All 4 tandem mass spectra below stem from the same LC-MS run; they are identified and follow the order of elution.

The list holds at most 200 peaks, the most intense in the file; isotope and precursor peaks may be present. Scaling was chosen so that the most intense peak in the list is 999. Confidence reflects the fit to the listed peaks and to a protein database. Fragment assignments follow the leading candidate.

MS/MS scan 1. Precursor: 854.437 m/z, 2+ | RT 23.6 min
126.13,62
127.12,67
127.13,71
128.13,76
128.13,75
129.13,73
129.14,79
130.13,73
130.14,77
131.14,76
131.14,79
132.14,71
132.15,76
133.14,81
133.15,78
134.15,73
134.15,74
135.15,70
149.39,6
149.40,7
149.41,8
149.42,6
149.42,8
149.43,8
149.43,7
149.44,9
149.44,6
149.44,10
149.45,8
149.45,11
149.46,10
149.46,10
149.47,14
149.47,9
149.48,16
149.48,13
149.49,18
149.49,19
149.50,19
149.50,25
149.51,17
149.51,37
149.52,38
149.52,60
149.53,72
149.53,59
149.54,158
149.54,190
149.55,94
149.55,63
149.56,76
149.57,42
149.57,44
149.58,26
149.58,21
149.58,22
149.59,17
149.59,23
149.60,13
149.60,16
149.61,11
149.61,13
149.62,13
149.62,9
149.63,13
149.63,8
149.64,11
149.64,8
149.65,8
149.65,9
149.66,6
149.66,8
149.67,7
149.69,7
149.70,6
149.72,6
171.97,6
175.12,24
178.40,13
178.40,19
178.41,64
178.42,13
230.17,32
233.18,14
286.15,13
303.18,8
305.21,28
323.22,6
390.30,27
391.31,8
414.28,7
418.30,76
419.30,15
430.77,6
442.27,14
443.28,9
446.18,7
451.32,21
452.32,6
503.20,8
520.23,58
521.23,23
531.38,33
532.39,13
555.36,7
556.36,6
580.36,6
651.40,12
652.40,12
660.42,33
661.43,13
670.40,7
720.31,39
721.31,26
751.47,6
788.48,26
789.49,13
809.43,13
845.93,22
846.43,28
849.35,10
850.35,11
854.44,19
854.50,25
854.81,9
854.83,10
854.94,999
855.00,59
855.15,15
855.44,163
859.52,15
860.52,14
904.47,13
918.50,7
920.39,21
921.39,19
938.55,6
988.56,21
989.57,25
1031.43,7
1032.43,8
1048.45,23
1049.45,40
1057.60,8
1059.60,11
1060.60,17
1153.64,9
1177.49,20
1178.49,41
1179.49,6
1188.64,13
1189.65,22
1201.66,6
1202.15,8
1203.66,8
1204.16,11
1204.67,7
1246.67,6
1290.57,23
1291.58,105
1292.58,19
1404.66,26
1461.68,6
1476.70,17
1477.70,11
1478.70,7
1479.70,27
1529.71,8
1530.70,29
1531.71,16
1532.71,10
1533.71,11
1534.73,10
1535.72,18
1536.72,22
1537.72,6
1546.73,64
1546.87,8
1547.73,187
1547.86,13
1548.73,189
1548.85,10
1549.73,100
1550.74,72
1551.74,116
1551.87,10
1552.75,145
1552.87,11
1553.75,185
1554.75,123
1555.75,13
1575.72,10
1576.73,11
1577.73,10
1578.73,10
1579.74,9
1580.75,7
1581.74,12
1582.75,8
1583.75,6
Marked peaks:
  175.12 y1+ +R
  303.18 y2+ +Q
  520.23 y4+ +GC(+57.02)
  720.31 y6+ +AE
  849.35 y7+ +E
  920.39 y8+ +A
  1048.45 y9+ +Q
  1177.49 y10+ +E
  1290.57 y11+ +L
  418.30 b1+ +(+304.21)-L
  531.38 b2+ +L
  660.42 b3+ +E
  788.48 b4+ +Q
  859.52 b5+ +A
  988.56 b6+ +E
  1059.60 b7+ +A
  1188.64 b8+ +E
  286.15 y2-NH3+
  446.18 y3-NH3+
  503.20 y4-NH3+
  390.30 a1+
  854.44 precursor++
  305.21 whole tag
  126.13 tag reporter
  127.12 tag reporter
  127.13 tag reporter
  128.13 tag reporter
  128.13 tag reporter
  129.13 tag reporter
  129.14 tag reporter
  130.13 tag reporter
  130.14 tag reporter
  131.14 tag reporter
  131.14 tag reporter
  132.14 tag reporter
  132.15 tag reporter
  133.14 tag reporter
  133.15 tag reporter
  134.15 tag reporter
  134.15 tag reporter
  135.15 tag reporter
  391.31 a1+ isotope
  419.30 b1+ isotope
  521.23 y4+ isotope
  532.39 b2+ isotope
  661.43 b3+ isotope
  721.31 y6+ isotope
  789.49 b4+ isotope
  850.35 y7+ isotope
  860.52 b5+ isotope
  921.39 y8+ isotope
  989.57 b6+ isotope
Match: (+304.21)-LLEQAEAEGC(+57.02)QR
Probability: 0.99
Share of listed intensity explained: 29%

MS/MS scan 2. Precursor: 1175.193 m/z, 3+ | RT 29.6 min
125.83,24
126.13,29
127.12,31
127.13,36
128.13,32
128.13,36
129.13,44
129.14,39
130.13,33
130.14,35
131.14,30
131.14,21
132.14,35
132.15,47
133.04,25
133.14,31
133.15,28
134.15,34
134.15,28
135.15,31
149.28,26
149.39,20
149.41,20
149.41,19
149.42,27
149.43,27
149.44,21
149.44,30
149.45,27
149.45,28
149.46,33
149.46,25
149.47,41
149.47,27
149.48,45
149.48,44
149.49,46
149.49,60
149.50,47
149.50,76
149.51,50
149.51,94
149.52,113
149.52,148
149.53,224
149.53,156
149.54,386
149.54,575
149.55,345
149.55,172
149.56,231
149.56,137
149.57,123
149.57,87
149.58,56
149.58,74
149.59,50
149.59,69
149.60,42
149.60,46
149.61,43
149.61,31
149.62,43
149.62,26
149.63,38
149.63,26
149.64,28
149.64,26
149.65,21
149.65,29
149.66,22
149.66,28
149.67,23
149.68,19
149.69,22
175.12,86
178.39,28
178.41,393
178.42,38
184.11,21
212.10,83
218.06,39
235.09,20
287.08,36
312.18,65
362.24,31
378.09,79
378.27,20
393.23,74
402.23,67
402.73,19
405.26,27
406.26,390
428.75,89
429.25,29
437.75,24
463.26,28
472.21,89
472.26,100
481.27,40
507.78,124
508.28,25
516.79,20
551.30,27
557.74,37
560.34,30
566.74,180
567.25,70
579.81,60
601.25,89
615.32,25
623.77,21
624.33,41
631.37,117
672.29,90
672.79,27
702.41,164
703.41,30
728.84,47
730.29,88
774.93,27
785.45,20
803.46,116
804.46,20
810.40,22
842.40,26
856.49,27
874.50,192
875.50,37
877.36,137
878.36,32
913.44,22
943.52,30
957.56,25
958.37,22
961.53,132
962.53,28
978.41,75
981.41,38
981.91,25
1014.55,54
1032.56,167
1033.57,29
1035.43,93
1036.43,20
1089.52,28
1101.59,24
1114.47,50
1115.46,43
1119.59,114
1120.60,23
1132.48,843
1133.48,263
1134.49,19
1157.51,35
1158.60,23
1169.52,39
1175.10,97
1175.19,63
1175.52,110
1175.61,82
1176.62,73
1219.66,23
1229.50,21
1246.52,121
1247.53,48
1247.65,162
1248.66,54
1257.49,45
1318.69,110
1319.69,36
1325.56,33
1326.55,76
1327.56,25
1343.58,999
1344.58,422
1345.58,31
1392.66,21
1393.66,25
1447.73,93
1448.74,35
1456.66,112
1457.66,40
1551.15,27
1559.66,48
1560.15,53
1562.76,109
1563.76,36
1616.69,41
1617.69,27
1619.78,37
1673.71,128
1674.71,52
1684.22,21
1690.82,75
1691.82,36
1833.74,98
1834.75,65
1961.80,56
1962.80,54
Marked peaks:
  175.12 y1+ +R
  312.18 y2+ +H
  472.21 y3+ +C(+57.02)
  601.25 y4+ +E
  730.29 y5+ +E
  877.36 y6+ +F
  978.41 y7+ +T
  1035.43 y8+ +G
  1132.48 y9+ +P
  566.74 y9++
  1246.52 y10+ +N
  623.77 y10++
  1343.58 y11+ +P
  672.29 y11++
  1456.66 y12+ +L
  728.84 y12++
  1616.69 y13+ +C(+57.02)
  1673.71 y14+ +G
  1833.74 y15+ +C(+57.02)
  1961.80 y17+ +GA
  981.41 y17++
  1559.66 y31++
  406.26 b1+ +(+304.21)-T
  560.34 b3+ +PG
  631.37 b4+ +A
  702.41 b5+ +A
  803.46 b6+ +T
  874.50 b7+ +A
  961.53 b8+ +S
  1032.56 b9+ +A
  1119.59 b10+ +S
  1247.65 b12+ +GA
  1318.69 b13+ +A
  1447.73 b14+ +E
  1562.76 b15+ +D
  1619.78 b16+ +G
  1690.82 b17+ +A
  1114.47 y9-H2O+
  1115.46 y9-NH3+
  557.74 y9-H2O++
  1229.50 y10-NH3+
  1325.56 y11-H2O+
  1326.55 y11-NH3+
  1551.15 y31-NH3++
  785.45 b6-H2O+
  856.49 b7-H2O+
  943.52 b8-H2O+
  1014.55 b9-H2O+
  1101.59 b10-H2O+
  1158.60 b11-H2O+
  378.27 a1+
  1219.66 a12+
  1169.52 precursor-NH3+++
  1175.19 precursor+++
  184.11 internal-PN-CO
  212.10 internal-PN
  218.06 internal-C(+57.02)G
  378.09 internal-C(+57.02)GC(+57.02)
  133.04 C(cam) immonium
  126.13 tag reporter
  127.12 tag reporter
  127.13 tag reporter
  128.13 tag reporter
  128.13 tag reporter
  129.13 tag reporter
  129.14 tag reporter
  130.13 tag reporter
  130.14 tag reporter
  131.14 tag reporter
  131.14 tag reporter
  132.14 tag reporter
  132.15 tag reporter
  133.14 tag reporter
  133.15 tag reporter
  134.15 tag reporter
  134.15 tag reporter
  135.15 tag reporter
  567.25 y9++ isotope
  672.79 y11++ isotope
  703.41 b5+ isotope
  804.46 b6+ isotope
  875.50 b7+ isotope
  878.36 y6+ isotope
  962.53 b8+ isotope
  981.91 y17++ isotope
  1033.57 b9+ isotope
  1036.43 y8+ isotope
  1120.60 b10+ isotope
  1133.48 y9+ isotope
  1134.49 y9+ 2nd isotope
  1175.52 precursor+++ isotope
  1247.53 y10+ isotope
  1248.66 b12+ isotope
  1319.69 b13+ isotope
  1327.56 y11-NH3+ isotope
  1344.58 y11+ isotope
  1345.58 y11+ 2nd isotope
  1448.74 b14+ isotope
  1457.66 y12+ isotope
  1560.15 y31++ isotope
  1563.76 b15+ isotope
  1617.69 y13+ isotope
  1674.71 y14+ isotope
  1691.82 b17+ isotope
  1834.75 y15+ isotope
  1962.80 y17+ isotope
Match: (+304.21)-TPGAATASASGAAEDGAC(+57.02)GC(+57.02)LPNPGTFEEC(+57.02)HR
Probability: 0.99
Share of listed intensity explained: 58%

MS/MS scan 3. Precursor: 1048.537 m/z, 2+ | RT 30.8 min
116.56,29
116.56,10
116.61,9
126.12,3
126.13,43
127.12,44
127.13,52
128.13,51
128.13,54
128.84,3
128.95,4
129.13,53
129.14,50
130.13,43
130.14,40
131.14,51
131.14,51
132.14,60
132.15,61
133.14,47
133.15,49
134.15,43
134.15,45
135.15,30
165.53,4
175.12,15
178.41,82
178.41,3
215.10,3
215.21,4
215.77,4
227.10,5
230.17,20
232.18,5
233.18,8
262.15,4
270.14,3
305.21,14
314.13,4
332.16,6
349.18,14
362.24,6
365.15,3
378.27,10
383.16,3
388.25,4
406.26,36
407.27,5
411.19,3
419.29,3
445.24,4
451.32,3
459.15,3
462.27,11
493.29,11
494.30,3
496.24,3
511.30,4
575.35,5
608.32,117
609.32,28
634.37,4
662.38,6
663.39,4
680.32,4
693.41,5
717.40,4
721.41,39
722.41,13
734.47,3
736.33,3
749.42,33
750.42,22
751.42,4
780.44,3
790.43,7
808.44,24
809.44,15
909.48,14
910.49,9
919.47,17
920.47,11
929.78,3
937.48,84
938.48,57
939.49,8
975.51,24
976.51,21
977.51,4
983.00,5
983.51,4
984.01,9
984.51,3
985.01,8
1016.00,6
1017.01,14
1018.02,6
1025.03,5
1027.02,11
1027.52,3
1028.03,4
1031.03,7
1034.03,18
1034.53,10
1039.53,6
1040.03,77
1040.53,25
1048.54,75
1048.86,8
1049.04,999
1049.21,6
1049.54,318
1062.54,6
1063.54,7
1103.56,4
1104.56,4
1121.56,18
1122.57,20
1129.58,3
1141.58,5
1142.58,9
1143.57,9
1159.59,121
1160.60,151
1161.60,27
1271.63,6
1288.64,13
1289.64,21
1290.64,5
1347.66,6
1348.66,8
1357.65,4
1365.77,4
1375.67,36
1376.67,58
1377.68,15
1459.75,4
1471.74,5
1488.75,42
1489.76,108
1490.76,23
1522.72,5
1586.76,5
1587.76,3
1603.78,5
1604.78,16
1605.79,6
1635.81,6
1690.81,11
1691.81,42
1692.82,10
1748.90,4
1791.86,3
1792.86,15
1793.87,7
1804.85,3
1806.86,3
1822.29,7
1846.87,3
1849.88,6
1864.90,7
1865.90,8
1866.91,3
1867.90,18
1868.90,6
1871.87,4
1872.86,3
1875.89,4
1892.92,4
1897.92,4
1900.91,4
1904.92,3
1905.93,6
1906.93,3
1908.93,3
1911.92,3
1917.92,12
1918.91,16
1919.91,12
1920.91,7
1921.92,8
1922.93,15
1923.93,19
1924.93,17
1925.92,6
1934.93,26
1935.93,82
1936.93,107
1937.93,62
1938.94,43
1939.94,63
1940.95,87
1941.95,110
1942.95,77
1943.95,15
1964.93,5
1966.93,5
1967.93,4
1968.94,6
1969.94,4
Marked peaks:
  175.12 y1+ +R
  262.15 y2+ +S
  349.18 y3+ +S
  462.27 y4+ +L
  575.35 y5+ +I
  662.38 y6+ +S
  749.42 y7+ +S
  975.51 y9+ +PE
  1062.54 y10+ +S
  1159.59 y11+ +P
  1288.64 y12+ +E
  1375.67 y13+ +S
  1488.75 y14+ +I
  1603.78 y15+ +D
  1690.81 y16+ +S
  406.26 b1+ +(+304.21)-T
  493.29 b2+ +S
  608.32 b3+ +D
  721.41 b4+ +I
  808.44 b5+ +S
  937.48 b6+ +E
  1121.56 b8+ +PS
  1347.66 b10+ +PE
  332.16 y3-NH3+
  445.24 y4-NH3+
  1141.58 y11-H2O+
  1357.65 y13-H2O+
  1586.76 y15-NH3+
  790.43 b5-H2O+
  919.47 b6-H2O+
  1103.56 b8-H2O+
  378.27 a1+
  693.41 a4+
  780.44 a5+
  909.48 a6+
  1039.53 precursor-H2O++
  1040.03 precursor-NH3++
  1048.54 precursor++
  314.13 internal-SEP
  411.19 internal-EPSP
  305.21 whole tag
  126.12 tag reporter
  126.13 tag reporter
  127.12 tag reporter
  127.13 tag reporter
  128.13 tag reporter
  128.13 tag reporter
  129.13 tag reporter
  129.14 tag reporter
  130.13 tag reporter
  130.14 tag reporter
  131.14 tag reporter
  131.14 tag reporter
  132.14 tag reporter
  132.15 tag reporter
  133.14 tag reporter
  133.15 tag reporter
  134.15 tag reporter
  134.15 tag reporter
  135.15 tag reporter
  407.27 b1+ isotope
  494.30 b2+ isotope
  609.32 b3+ isotope
  663.39 y6+ isotope
  722.41 b4+ isotope
  750.42 y7+ isotope
  751.42 y7+ 2nd isotope
  809.44 b5+ isotope
  910.49 a6+ isotope
  920.47 b6-H2O+ isotope
  938.48 b6+ isotope
  939.49 b6+ 2nd isotope
  976.51 y9+ isotope
  977.51 y9+ 2nd isotope
  1040.53 precursor-NH3++ isotope
  1063.54 y10+ isotope
  1104.56 b8-H2O+ isotope
  1122.57 b8+ isotope
  1160.60 y11+ isotope
  1161.60 y11+ 2nd isotope
  1348.66 b10+ isotope
  1376.67 y13+ isotope
  1377.68 y13+ 2nd isotope
  1587.76 y15-NH3+ isotope
Match: (+304.21)-TSDISEPSPESSILSSR
Probability: 0.99
Share of listed intensity explained: 44%

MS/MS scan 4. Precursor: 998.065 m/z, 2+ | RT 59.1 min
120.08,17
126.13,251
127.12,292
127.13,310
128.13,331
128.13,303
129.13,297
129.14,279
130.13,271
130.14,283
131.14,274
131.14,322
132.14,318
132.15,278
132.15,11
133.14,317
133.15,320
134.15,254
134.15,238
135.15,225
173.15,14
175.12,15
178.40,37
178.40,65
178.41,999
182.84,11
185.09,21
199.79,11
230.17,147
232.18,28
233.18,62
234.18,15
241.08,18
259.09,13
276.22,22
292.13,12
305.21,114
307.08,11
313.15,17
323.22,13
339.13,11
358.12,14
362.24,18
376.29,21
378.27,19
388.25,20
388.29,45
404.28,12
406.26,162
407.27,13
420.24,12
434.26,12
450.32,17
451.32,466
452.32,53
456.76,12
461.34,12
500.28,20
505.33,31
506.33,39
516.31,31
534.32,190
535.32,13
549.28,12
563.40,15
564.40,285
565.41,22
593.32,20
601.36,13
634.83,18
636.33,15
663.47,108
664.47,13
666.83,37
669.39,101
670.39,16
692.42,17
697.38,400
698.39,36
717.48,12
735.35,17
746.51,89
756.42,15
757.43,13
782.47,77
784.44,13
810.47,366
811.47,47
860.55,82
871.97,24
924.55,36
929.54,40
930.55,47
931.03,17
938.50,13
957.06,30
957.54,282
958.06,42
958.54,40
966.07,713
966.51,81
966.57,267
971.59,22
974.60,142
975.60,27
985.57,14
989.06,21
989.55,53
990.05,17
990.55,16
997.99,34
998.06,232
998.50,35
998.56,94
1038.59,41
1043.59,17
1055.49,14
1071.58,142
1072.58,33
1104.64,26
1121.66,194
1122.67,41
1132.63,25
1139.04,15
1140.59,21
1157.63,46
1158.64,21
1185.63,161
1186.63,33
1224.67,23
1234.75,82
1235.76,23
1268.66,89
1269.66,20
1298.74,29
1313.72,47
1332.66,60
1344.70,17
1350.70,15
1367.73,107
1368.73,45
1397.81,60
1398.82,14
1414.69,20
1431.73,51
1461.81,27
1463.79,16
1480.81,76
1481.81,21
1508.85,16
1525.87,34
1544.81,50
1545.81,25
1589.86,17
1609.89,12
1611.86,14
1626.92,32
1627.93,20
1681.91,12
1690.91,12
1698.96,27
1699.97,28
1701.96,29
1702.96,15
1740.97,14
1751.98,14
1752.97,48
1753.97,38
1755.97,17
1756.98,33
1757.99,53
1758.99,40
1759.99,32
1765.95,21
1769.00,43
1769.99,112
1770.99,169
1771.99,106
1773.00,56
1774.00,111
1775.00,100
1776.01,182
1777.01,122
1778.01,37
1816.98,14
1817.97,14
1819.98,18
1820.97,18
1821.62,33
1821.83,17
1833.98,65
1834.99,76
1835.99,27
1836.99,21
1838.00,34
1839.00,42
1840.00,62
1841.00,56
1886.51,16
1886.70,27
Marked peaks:
  451.32 y1+ +K(+304.21)
  564.40 y2+ +L
  663.47 y3+ +V
  924.55 y5+ +NM(+15.99)
  1038.59 y6+ +N
  1298.74 y8+ +IF
  1461.81 y9+ +Y
  1589.86 y10+ +Q
  406.26 b1+ +(+304.21)-T
  534.32 b2+ +Q
  697.38 b3+ +Y
  810.47 b4+ +I
  957.54 b5+ +F
  1071.58 b6+ +N
  1185.63 b7+ +N
  1332.66 b8+ +M(+15.99)
  1431.73 b9+ +V
  1544.81 b10+ +L
  746.51 y4-CH4SO+
  860.55 y5-CH4SO+
  974.60 y6-CH4SO+
  1121.66 y7-CH4SO+
  1234.75 y8-CH4SO+
  1397.81 y9-CH4SO+
  1525.87 y10-CH4SO+
  516.31 b2-H2O+
  1268.66 b8-CH4SO+
  1367.73 b9-CH4SO+
  1414.69 b9-NH3+
  1480.81 b10-CH4SO+
  378.27 a1+
  506.33 a2+
  669.39 a3+
  782.47 a4+
  929.54 a5+
  1043.59 a6+
  1157.63 a7+
  966.07 precursor-CH4SO++
  989.06 precursor-H2O++
  989.55 precursor-NH3++
  998.06 precursor++
  120.08 F immonium
  305.21 whole tag
  126.13 tag reporter
  127.12 tag reporter
  127.13 tag reporter
  128.13 tag reporter
  128.13 tag reporter
  129.13 tag reporter
  129.14 tag reporter
  130.13 tag reporter
  130.14 tag reporter
  131.14 tag reporter
  131.14 tag reporter
  132.14 tag reporter
  132.15 tag reporter
  132.15 tag reporter
  133.14 tag reporter
  133.15 tag reporter
  134.15 tag reporter
  134.15 tag reporter
  135.15 tag reporter
  407.27 b1+ isotope
  452.32 y1+ isotope
  535.32 b2+ isotope
  565.41 y2+ isotope
  664.47 y3+ isotope
  670.39 a3+ isotope
  698.39 b3+ isotope
  811.47 b4+ isotope
  958.54 b5+ isotope
  966.57 precursor-CH4SO++ isotope
  975.60 y6-CH4SO+ isotope
  990.05 precursor-NH3++ isotope
  990.55 precursor-NH3++ 2nd isotope
  998.56 precursor++ isotope
  1072.58 b6+ isotope
  1122.67 y7-CH4SO+ isotope
  1158.64 a7+ isotope
  1186.63 b7+ isotope
  1235.76 y8-CH4SO+ isotope
  1269.66 b8-CH4SO+ isotope
  1368.73 b9-CH4SO+ isotope
  1398.82 y9-CH4SO+ isotope
  1481.81 b10-CH4SO+ isotope
  1545.81 b10+ isotope
Match: (+304.21)-TQYIFNNM(+15.99)VLK(+304.21)
Probability: 0.99
Share of listed intensity explained: 71%

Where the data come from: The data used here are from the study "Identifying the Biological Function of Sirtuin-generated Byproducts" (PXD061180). The biological material was derived from Homo sapiens. The digest was prepared with trypsin. Instrument used: Orbitrap Fusion Lumos. Fragmentation used: HCD.